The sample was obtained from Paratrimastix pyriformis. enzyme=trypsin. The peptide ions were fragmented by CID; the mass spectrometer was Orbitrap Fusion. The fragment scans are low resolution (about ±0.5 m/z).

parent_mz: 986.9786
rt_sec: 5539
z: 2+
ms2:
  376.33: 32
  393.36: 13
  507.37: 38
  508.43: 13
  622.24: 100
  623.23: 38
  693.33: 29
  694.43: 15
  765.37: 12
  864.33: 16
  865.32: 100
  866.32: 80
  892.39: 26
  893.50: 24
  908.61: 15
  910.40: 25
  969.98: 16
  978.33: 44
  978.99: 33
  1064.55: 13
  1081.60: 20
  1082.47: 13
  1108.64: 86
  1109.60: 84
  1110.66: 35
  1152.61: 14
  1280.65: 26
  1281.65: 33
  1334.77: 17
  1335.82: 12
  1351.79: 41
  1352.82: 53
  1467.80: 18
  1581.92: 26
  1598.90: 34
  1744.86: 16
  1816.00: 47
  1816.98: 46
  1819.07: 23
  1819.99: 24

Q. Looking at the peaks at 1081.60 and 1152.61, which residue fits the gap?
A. Peak-to-peak difference 71.01; matches alanine (A), residue mass 71.04.

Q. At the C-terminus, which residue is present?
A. Lysine [K].

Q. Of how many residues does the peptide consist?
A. 13 residues long.

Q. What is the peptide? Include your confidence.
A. [TMT6plex]-YGGDQDSEAQWMK[TMT6plex] [firm]

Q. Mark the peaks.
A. y1 +K[TMT6plex] (376.33) | y3 +WM (693.33) | y5 +AQ (892.39) | y7 +SE (1108.64) | y9 +QD (1351.79) | b1 +[TMT6plex]-Y (393.36) | b4 +GGD (622.24) | b6 +QD (865.32) | b8 +SE (1081.60) | b9 +A (1152.61) | b10 +Q (1280.65) | y9-NH3 (1334.77) | b8-NH3 (1064.55) | y2 or b3 (507.37) | prec-H2O 2+ (978.33) | b4 13C (623.23) | y3 13C (694.43) | b8 13C (1082.47) | y9-NH3 13C (1335.82)

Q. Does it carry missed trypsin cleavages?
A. Count: 0.